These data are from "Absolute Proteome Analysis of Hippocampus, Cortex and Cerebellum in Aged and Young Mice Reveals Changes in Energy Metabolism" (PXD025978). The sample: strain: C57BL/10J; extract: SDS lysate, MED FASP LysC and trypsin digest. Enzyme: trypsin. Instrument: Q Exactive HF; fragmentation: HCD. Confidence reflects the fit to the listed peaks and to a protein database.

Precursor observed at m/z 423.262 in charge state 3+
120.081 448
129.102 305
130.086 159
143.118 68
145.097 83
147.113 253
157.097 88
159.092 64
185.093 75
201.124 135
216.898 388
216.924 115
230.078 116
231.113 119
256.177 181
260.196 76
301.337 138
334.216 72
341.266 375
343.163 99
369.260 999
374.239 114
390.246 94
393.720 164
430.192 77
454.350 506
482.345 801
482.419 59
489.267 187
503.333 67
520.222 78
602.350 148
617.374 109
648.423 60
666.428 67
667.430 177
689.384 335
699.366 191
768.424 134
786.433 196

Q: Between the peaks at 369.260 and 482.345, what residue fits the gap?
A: Subtraction gives 113.085, which matches the residue mass of leucine or isoleucine (L/I) (113.084).

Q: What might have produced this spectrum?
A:
1) RVILPSIDNIK [confident, 99%]

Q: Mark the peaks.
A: 120.081: b(2)-NH3(2+), 129.102: y(1)-H2O, 130.086: y(1)-NH3, 147.113: y(1), 157.097: internal-PS-CO, 185.093: internal-PS, 201.124: internal-SI, 230.078: internal-DN, 256.177: b(2), 260.196: y(2), 341.266: a(3), 343.163: internal-IDN, 369.260: b(3), 374.239: y(3), 393.720: y(7)(2+), 430.192: internal-SIDN, 454.350: a(4), 482.345: b(4), 489.267: y(4), 602.350: y(5), 648.423: b(6)-H2O, 666.428: b(6), 689.384: y(6), 768.424: y(7)-H2O, 786.433: y(7)

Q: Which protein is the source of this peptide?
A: Polypeptide N-acetylgalactosaminyltransferase 17 (Galnt17, Q7TT15), residues 269 to 279.

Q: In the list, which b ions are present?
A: b2, b3, b4 and b6.